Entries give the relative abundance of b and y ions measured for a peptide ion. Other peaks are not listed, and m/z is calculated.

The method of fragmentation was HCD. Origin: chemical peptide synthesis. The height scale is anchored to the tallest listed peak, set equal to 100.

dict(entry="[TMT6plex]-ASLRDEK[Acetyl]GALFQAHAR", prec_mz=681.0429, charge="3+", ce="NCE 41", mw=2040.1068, m_z=[175.119, 246.156, 301.207, 383.215, 386.729, 388.239, 451.251, 454.252, 501.323, 536.303, 564.814, 582.311, 600.333, 656.875, 729.379, 730.409, 794.438, 829.957, 842.463, 901.494, 913.500, 934.005, 970.522, 1140.627], intensity=[100, 17, 11, 8, 20, 9, 7, 10, 10, 6, 8, 12, 30, 26, 27, 34, 35, 12, 15, 20, 9, 10, 17, 8], annotation=["y1", "y2", "b1", "y3", "b5++", "b2", "b6++", "y4", "b3", "b7++", "b8++", "y5", "b9++", "b10++", "y6", "b11++", "b12++", "b13++", "y7", "b6", "y8", "b15++", "y9", "y10"])

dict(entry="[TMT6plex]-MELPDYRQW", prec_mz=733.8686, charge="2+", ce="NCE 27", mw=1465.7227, m_z=[205.097, 333.156, 361.211, 489.257, 490.253, 567.794, 603.337, 652.320, 815.417, 864.400, 977.484, 978.480, 1106.526], intensity=[6, 2, 5, 2, 11, 11, 17, 98, 100, 9, 7, 5, 5], annotation=["y1", "y2", "b1", "y3", "b2", "b7++", "b3", "y4", "b5", "y6", "y7", "b6", "y8"])

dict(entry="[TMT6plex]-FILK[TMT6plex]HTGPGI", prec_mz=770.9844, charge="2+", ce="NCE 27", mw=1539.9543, m_z=[286.176, 343.198, 377.239, 444.245, 490.323, 549.365, 581.304, 582.869, 599.889, 603.407, 628.400, 676.926, 705.437, 938.562, 960.665, 1051.646, 1097.724, 1164.730], intensity=[19, 8, 22, 16, 25, 56, 23, 12, 100, 16, 87, 10, 35, 11, 22, 14, 17, 19], annotation=["y3", "y4", "b1", "y5", "b2", "b5++", "y6", "y9++", "b6++", "b3", "b7++", "b8++", "b9++", "y7", "b4", "y8", "b5", "y9"])

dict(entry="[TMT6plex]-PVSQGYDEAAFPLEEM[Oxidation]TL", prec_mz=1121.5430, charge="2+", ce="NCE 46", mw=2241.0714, m_z=[132.102, 233.150, 327.223, 380.185, 426.291, 513.323, 641.382, 698.403, 861.467, 976.494, 1105.536, 1176.573, 1247.611], intensity=[6, 12, 9, 3, 100, 51, 45, 54, 24, 83, 51, 25, 9], annotation=["y1", "y2", "b1", "y3", "b2", "b3", "b4", "b5", "b6", "b7", "b8", "b9", "b10"])

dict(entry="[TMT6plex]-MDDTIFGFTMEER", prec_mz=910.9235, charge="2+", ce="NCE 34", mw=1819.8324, m_z=[175.119, 304.162, 361.211, 476.238, 591.265, 692.312, 805.396, 869.382, 952.465, 1009.486, 1016.451, 1129.535, 1156.555, 1230.582, 1257.602, 1345.609, 1460.636, 1517.685, 1646.728], intensity=[98, 65, 49, 55, 100, 33, 37, 19, 24, 27, 27, 18, 21, 61, 11, 40, 28, 14, 19], annotation=["y1", "y2", "b1", "b2", "b3", "b4", "b5", "y7", "b6", "b7", "y8", "y9", "b8", "y10", "b9", "y11", "y12", "b11", "b12"])

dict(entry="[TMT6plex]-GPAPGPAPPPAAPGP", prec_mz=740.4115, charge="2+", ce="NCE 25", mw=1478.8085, m_z=[116.071, 173.092, 270.145, 341.182, 455.282, 606.325, 703.377, 777.446, 874.498, 1139.641, 1210.678], intensity=[6, 8, 100, 7, 2, 2, 11, 33, 3, 6, 72], annotation=["y1", "y2", "y3", "y4", "b3", "y7", "y8", "b7", "b8", "b11", "b12"])

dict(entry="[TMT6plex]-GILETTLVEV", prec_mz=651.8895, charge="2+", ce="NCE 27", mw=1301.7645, m_z=[118.086, 247.129, 346.197, 459.281, 513.360, 642.402, 743.450, 844.498, 957.582, 1056.650, 1185.693], intensity=[4, 25, 12, 4, 6, 15, 10, 62, 100, 74, 8], annotation=["y1", "y2", "y3", "y4", "b3", "b4", "b5", "b6", "b7", "b8", "b9"])

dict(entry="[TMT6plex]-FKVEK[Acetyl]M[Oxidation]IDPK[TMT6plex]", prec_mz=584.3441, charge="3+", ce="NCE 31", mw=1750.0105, m_z=[237.168, 376.276, 424.741, 452.279, 473.328, 505.334, 509.794, 525.796, 582.338, 588.355, 604.402, 639.852, 701.440, 733.445, 848.475, 903.550, 1050.586], intensity=[8, 11, 1, 13, 100, 13, 4, 17, 2, 26, 11, 3, 10, 13, 5, 6, 2], annotation=["y2++", "y1", "y5++", "b5++", "y2", "b2", "y6++", "b6++", "b7++", "y3", "b3", "b8++", "y4", "b4", "y5", "b5", "b6"])

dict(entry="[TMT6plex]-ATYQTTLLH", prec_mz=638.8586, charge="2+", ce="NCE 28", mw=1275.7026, m_z=[156.077, 269.161, 301.207, 382.245, 402.255, 483.293, 565.318, 584.340, 693.377, 794.425, 875.462, 895.472, 976.510, 1008.556, 1121.640], intensity=[100, 32, 3, 4, 3, 3, 7, 1, 15, 15, 1, 51, 1, 85, 88], annotation=["y1", "y2", "b1", "y3", "b2", "y4", "b3", "y5", "b4", "b5", "y7", "b6", "y8", "b7", "b8"])

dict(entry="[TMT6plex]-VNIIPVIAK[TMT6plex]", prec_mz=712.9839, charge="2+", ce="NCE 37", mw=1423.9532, m_z=[329.239, 376.276, 443.282, 447.313, 556.366, 560.397, 659.465, 669.450, 756.518, 766.502, 865.571, 869.602, 978.655, 982.686, 1049.692, 1096.729], intensity=[21, 20, 38, 26, 62, 20, 4, 59, 100, 2, 8, 18, 5, 4, 2, 11], annotation=["b1", "y1", "b2", "y2", "b3", "y3", "y4", "b4", "y5", "b5", "b6", "y6", "b7", "y7", "b8", "y8"])

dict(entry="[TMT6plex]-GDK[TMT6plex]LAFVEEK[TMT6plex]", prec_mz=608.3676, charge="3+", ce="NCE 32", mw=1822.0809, m_z=[376.276, 380.242, 436.784, 440.753, 472.302, 505.318, 545.837, 595.371, 634.361, 659.892, 724.414, 733.429, 759.477, 880.498, 943.598, 951.535, 1064.619, 1090.666, 1189.734], intensity=[24, 100, 22, 2, 50, 22, 65, 41, 43, 23, 9, 26, 10, 16, 6, 6, 13, 4, 2], annotation=["y1", "b3++", "b4++", "y5++", "b5++", "y2", "b6++", "b7++", "y3", "b8++", "b9++", "y4", "b3", "y5", "b5", "y6", "y7", "b6", "b7"])

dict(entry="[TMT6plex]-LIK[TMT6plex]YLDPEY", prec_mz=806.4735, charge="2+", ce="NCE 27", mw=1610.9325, m_z=[343.254, 408.177, 488.833, 523.203, 545.375, 602.889, 715.937, 813.596, 1089.744, 1156.609, 1204.771, 1269.693], intensity=[1, 5, 1, 1, 4, 100, 10, 1, 1, 1, 8, 1], annotation=["b1", "y3", "b4++", "y4", "b5++", "b6++", "b8++", "b3", "b5", "y7", "b6", "y8"])